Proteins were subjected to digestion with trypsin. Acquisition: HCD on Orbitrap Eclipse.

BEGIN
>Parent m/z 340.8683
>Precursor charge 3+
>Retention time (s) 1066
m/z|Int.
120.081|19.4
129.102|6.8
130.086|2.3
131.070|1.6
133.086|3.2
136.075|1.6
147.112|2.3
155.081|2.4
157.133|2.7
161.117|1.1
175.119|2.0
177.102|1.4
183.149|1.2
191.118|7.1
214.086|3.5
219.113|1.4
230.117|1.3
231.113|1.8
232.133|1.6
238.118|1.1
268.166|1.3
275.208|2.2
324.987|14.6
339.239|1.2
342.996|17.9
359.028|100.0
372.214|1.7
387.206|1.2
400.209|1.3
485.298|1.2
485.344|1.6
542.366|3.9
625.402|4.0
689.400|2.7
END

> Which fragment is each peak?
120.08 -> immonium F, 129.10 -> y1-H2O, 130.09 -> y1-NH3, 147.11 -> y1, 157.13 -> a2, 275.21 -> y2, 485.34 -> y4, 542.37 -> y5, 625.40 -> y6-CH4SO, 689.40 -> y6

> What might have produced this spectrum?
LAFM(+15.99)GPLKK
Posterior probability: 99%
Runners-up: -

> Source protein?
Large ribosomal subunit protein uL3 (RpL3, O16797), residues 386 to 394 (not unique: other genes encoding it, 2).

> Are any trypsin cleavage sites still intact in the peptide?
The enzyme failed to cut after K8, giving a count of 1.